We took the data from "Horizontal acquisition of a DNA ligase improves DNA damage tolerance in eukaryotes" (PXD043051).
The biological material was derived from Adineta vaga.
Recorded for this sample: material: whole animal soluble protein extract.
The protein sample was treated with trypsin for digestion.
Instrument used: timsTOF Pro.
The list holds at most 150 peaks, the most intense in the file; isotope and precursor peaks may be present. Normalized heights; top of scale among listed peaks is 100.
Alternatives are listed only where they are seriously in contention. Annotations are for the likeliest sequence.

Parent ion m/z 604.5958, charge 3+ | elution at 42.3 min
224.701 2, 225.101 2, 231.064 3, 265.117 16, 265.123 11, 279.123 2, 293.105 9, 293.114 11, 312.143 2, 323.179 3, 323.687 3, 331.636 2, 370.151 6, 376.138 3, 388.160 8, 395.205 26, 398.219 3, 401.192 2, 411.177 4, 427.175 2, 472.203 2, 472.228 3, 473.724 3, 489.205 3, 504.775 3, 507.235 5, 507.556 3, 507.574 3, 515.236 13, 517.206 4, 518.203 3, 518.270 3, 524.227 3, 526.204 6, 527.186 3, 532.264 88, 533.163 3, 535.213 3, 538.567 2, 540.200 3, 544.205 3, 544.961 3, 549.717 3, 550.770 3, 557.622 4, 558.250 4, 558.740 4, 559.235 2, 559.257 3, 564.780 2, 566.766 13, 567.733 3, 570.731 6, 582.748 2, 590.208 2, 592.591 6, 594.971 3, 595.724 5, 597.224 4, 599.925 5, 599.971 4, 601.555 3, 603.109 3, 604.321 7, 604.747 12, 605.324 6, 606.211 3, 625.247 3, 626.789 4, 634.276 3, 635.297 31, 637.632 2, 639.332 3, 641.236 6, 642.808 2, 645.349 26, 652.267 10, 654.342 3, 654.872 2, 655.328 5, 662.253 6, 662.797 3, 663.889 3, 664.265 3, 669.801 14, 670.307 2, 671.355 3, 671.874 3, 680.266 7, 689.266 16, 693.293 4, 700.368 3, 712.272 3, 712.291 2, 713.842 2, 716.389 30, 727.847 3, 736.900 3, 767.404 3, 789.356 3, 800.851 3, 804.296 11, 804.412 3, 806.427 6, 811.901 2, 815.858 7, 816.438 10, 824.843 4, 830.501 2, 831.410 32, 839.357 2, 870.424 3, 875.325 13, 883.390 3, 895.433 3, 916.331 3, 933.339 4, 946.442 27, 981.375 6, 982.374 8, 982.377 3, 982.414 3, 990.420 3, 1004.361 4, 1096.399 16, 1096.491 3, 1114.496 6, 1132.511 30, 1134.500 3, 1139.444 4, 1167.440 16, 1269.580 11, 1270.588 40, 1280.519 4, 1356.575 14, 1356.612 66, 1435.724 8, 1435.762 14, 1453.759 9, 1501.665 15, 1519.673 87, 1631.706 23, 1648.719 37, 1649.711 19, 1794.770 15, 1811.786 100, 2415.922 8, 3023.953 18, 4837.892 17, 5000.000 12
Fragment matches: SH internal 225.10 | DD internal 231.06 | a2 265.12 | b2 293.11 | y5^2+ 323.18 | b5-H2O^2+ 331.64 | YSH-H2O internal 370.15 | YSH internal 388.16 | y3 395.21 | SHW internal 411.18 | y8^2+ 473.72 | y4-NH3 515.24 | EYSH internal 517.21 | SHWD internal 526.20 | y4 532.26 | y9-NH3^2+ 558.25 | y9^2+ 566.77 | y10^2+ 635.30 | y5 645.35 | b5-H2O 662.25 | y11-H2O^2+ 669.80 | y11-H2O^2+ 13C 670.31 | b5 680.27 | y6 716.39 | y13-H2O^2+ 815.86 | y7 831.41 | y8 946.44 | b7 981.38 | b7 13C 982.37 | b7 13C 982.38 | b8 1096.40 | y9 1132.51 | a9 1139.44 | b9 1167.44 | y10 1269.58 | b10 1280.52 | y11 1356.61 | y12-H2O 1501.67 | y12 1519.67 | y13-NH3 1631.71 | y13 1648.72 | y13 13C 1649.71 | precursor 1811.79
Candidate peptides:
- YEYSHWDDAIHGYR 99%
Elemental formula: C83H106N22O25; Precursor error: -2.4 ppm; Intensity explained: 61%; Cleavages seen: 11 of 13; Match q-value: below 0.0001; Precursor neutral mass: 1810.766 Da; Order not fixed by the main ion series: G12-R14